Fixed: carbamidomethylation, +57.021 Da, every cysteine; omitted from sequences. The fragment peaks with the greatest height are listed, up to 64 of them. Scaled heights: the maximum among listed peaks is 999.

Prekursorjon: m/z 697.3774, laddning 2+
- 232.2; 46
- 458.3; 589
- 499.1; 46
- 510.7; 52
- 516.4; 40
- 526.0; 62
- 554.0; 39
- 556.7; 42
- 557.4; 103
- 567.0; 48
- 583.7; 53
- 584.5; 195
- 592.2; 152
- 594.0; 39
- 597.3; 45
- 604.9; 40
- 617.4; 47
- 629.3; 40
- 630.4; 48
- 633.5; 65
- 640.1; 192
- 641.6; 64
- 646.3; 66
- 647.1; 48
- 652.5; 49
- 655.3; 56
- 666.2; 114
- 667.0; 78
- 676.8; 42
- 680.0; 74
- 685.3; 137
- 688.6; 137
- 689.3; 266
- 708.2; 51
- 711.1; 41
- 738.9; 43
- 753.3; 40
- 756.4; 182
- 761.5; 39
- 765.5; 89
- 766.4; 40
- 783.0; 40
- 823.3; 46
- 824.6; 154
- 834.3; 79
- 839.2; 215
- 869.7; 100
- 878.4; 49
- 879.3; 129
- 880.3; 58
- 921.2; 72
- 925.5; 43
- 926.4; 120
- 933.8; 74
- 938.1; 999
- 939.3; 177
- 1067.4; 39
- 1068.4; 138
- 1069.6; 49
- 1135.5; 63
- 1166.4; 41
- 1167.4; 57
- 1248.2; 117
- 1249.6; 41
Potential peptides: {"LNVEDGHIQQLK": 0.99}
Mods: none; Calculated monoisotopic mass: 1392.7361 Da; Mass error: +3.0 ppm; Explained intensity: 28%; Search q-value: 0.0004; From protein: lipoate--protein ligase (C8U37_10170, A0A2T5IQX7); Organism: Trichococcus patagoniensis; Precursor neutral mass: 1392.740 Da; Residues the ladder does not order: L1-V3, D5-H7, Q9-K12
Peak annotations:
mz,ion
516.4,y4
629.3,y5
688.6,parent-H2O^2+
689.3,parent-NH3^2+
765.5,b7
878.4,b8
938.1,y8
939.3,y8 M+1
1067.4,y9

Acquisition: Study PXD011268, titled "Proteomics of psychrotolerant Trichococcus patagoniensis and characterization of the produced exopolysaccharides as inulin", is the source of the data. The biological material was derived from Trichococcus patagoniensis. The sample: strain: DSM 18806T; material: cells; treatment: growth at 0 °C; extract: French press lysate, in-gel tryptic digest; fraction: gel slice c. Protein digestion was performed with trypsin. Precursors were fragmented using CID; instrument: LTQ Orbitrap. Fragment m/z values are accurate only to about 0.5.